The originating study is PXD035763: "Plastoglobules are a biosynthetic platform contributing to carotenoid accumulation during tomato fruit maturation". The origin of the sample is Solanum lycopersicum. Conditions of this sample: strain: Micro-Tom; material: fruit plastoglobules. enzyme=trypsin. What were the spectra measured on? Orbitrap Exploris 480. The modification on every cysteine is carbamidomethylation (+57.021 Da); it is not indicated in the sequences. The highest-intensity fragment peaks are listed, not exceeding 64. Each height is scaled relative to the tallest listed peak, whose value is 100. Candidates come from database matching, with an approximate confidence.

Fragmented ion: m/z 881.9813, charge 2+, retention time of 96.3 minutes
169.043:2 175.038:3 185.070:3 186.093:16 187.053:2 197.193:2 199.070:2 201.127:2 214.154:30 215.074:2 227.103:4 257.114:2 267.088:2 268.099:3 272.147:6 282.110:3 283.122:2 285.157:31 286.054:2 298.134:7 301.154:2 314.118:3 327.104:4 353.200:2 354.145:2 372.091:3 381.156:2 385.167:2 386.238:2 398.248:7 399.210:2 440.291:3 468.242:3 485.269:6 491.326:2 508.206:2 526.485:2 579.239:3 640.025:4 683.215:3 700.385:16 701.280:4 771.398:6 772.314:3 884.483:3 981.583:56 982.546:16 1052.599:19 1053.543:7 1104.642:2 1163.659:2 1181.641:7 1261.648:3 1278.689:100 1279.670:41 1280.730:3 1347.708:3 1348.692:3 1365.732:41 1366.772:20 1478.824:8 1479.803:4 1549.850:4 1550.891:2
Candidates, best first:
1. NVALSPEAPLAPVTVER | confident
Calculated mass: 1761.9625 Da
Error: -8.2 ppm
Bond coverage: 9 of 16
Protein's organism: Solanum lycopersicum
Precursor neutral mass: 1761.948 Da
Order not fixed by the main ion series: N1-V2, L10-A11, P12-R17
Peak identities:
- PE internal, 227.103
- b_3, 285.157
- PEA internal, 298.134
- SPEA internal, 385.167
- b_4, 398.248
- b_5-NH3, 468.242
- b_5, 485.269
- y_6, 700.385
- y_8, 884.483
- y_9, 981.583
- y_10, 1052.599
- y_11-H2O, 1163.659
- y_11, 1181.641
- y_12-NH3, 1261.648
- y_12, 1278.689
- y_13-H2O, 1347.708
- y_13-NH3, 1348.692
- y_13, 1365.732
- y_14, 1478.824
- y_14 M+1, 1479.803
- y_15, 1549.850